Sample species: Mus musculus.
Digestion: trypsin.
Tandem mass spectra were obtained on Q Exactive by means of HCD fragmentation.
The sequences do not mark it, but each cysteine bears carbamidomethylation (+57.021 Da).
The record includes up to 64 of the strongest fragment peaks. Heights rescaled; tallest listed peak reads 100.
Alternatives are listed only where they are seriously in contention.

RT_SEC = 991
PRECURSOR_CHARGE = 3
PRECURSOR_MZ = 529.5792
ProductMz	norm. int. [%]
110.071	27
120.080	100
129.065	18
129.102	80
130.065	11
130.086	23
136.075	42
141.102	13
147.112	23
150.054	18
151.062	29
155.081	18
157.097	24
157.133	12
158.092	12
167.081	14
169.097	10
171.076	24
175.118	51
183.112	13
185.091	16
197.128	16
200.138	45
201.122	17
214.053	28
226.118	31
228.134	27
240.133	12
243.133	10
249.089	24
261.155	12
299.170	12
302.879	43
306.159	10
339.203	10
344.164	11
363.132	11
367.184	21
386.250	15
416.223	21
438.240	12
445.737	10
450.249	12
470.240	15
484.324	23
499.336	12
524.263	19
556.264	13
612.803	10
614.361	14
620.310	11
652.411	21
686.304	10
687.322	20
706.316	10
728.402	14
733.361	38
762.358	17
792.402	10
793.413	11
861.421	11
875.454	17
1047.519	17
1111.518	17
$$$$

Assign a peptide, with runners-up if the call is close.
TM[Oxidation]NLGDFNDIM[Oxidation]RK (almost certain, 99%)

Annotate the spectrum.
120.080 F immonium; 129.102 y1-18; 130.086 y1-17; 147.112 y1; 185.091 b2-64; 249.089 b2; 363.132 b3; 386.250 y3-64; 438.240 y7-64^2+; 450.249 y3; 470.240 y7^2+; 499.336 y4-64; 524.263 y9-64^2+; 556.264 y9^2+; 612.803 y10^2+; 614.361 y5-64; 728.402 y6-64; 792.402 y6; 1047.519 y9-64; 1111.518 y9

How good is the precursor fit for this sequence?
Computed m/z 529.5816, giving -4.5 ppm error.

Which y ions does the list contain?
y1, y3, y6, y7, y9 and y10.